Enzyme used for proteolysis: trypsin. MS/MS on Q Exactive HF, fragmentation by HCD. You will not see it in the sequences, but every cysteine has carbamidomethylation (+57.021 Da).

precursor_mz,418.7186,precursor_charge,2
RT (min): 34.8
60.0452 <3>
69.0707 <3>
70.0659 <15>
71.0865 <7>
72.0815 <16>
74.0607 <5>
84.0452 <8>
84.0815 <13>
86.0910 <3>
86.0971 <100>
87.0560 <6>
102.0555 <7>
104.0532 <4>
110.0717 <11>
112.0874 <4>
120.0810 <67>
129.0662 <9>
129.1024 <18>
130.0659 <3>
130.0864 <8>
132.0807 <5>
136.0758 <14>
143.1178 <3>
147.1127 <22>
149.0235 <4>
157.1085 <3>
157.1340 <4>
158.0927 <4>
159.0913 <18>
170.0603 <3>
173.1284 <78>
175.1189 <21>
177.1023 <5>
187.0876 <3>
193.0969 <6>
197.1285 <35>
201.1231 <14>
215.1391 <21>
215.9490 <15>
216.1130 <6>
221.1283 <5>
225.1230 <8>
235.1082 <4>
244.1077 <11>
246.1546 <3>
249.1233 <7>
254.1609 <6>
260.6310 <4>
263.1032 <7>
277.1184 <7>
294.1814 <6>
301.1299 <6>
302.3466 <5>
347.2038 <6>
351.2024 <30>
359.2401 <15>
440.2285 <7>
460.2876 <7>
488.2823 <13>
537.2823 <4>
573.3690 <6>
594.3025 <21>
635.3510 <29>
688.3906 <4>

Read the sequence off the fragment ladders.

The precursor has m/z 418.7186 and charge 2+, which gives a neutral mass of 835.423 Da.

Here is the y series, read from the C-terminus and starting from water plus a proton (19.018):
y1 147.1127: +128.0949 = K
y2 294.1814: +147.0687 = F
y3 351.2024: +57.0210 = G
y4 537.2823: +186.0799 = W
y5 594.3025: +57.0202 = G
Going from the last y ion to the whole peptide (MH+): 242.13 = a gap that fits E + L/I, or K + N (order open)

The steps fix {242.13}GWGFK, where a mass stands for residues that they leave open.

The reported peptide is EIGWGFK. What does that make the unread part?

242.13 Da is EI, whose residues add up to 242.127.
Calculated mass 835.423 Da; observed 835.423 Da.

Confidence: 99%
Annotation: 84.0452 imm E-H2O, 84.0815 imm K-NH3, 86.0971 imm L/I, 102.0555 a1, 120.0810 imm F, 129.1024 y1-H2O, 130.0864 y1-NH3, 147.1127 y1, 159.0913 imm W, 215.1391 a2, 225.1230 b2-H2O, 260.6310 y4-NH3²⁺, 294.1814 y2, 301.1299 int. GWG, 351.2024 y3, 537.2823 y4, 594.3025 y5